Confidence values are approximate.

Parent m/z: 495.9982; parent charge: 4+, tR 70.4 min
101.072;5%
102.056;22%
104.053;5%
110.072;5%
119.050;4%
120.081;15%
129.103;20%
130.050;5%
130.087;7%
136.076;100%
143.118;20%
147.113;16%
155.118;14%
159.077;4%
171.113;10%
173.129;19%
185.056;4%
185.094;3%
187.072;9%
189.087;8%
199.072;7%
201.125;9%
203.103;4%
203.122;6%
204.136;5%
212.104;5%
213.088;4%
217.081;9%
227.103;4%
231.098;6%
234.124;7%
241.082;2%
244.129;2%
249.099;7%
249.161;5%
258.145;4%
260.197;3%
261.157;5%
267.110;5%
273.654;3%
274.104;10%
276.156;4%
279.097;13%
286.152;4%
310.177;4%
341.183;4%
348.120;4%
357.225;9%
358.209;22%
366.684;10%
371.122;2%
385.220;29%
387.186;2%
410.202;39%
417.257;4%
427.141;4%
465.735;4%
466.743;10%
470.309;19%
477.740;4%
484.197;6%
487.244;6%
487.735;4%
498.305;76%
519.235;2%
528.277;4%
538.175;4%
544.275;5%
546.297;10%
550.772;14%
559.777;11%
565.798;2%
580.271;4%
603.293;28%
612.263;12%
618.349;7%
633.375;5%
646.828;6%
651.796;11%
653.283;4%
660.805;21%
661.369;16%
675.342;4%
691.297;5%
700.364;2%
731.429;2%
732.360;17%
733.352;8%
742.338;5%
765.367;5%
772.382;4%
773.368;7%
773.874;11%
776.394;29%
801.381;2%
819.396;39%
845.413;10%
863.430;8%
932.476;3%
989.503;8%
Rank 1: REVLYDSEGLSGEERGGK (confidence 0.99)
Chemical formula: C82H133N25O32 | Theoretical neutral mass: 1979.9548 Da | Precursor error: +4.5 ppm | Source protein: Splicing factor, arginine/serine-rich 19 (SCAF1, Q9H7N4) | Organism: Homo sapiens | Measured neutral mass: 1979.964 Da
Fragment annotation: immonium E = 102.056, y1-H2O = 129.103, y1-NH3 = 130.087, immonium Y = 136.076, int GL-CO = 143.118, y1 = 147.113, int EG-CO = 159.077, int GL = 171.113, int LS-CO = 173.129, int EG = 187.072, int SE-CO = 189.087, int SE-H2O = 199.072, int LS = 201.125, y2 = 204.136, int SE = 217.081, y3-NH3 = 244.129, int GLS = 258.145, y3 = 261.157, y5++ = 273.654, int SEG = 274.104, int YD = 279.097, b2 = 286.152, a3 = 357.225, y7++ = 366.684, b3 = 385.220, int SEGL = 387.186, y8++ = 410.202, y4 = 417.257, y9++ = 466.743, a4 = 470.309, b8-H2O++ = 487.735, b4 = 498.305, y5 = 546.297, y11-H2O++ = 550.772, y11++ = 559.777, y12++ = 603.293, a5 = 633.375, y13-H2O++ = 651.796, y13++ = 660.805, b5 = 661.369, y6 = 675.342, y7 = 732.360, y14++ = 742.338, b6 = 776.394, y8-H2O = 801.381, y8 = 819.396, b7-H2O = 845.413, b7 = 863.430, y9 = 932.476, y10 = 989.503

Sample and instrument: Taxon: Homo sapiens. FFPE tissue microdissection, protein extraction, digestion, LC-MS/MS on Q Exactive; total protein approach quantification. Conditions of this sample: material: colorectal tissue, microdissected cells (FFPE); clinical group: cancer. For digestion, trypsin was used. Which fragmentation method? HCD.